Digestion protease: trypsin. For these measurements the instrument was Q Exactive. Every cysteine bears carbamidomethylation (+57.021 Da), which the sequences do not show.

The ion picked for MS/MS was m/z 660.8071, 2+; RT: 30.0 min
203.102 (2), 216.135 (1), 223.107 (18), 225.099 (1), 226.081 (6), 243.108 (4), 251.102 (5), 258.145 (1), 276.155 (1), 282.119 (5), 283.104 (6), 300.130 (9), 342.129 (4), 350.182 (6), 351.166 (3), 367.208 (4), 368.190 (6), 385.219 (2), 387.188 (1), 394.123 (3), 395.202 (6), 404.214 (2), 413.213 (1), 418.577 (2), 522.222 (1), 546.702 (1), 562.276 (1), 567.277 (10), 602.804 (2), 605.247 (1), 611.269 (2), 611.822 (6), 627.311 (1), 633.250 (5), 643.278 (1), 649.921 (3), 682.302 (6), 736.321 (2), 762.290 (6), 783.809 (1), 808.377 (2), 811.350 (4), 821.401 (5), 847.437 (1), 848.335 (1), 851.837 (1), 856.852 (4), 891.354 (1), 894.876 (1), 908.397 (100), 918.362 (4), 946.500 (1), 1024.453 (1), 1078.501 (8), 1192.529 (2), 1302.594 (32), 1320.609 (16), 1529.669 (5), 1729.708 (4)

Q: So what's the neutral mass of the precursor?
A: Subtract 1.00728 from the m/z and multiply the result by 2: 1319.600 Da.

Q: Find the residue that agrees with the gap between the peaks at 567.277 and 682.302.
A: The difference is 115.025, which corresponds to aspartate (D), residue mass 115.027.

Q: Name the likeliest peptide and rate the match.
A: QNGLPEDYQEK
How sure: 0.99

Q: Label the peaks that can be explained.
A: 908.397 y7, 1320.609 parent, 567.277 y4, 300.130 b3, 1078.501 y9, 682.302 y5, 762.290 internal PEDYQE, 395.202 b4-H2O, 283.104 b3-NH3, 226.081 b2-NH3, 633.250 internal PEDYQ, 282.119 b3-H2O, 811.350 y6, 342.129 internal PED, 243.108 b2, 385.219 a4, 736.321 b7-H2O, 404.214 y3, 225.099 b2-H2O, 413.213 b4, 276.155 y2, 258.145 y2-H2O, 387.188 y3-NH3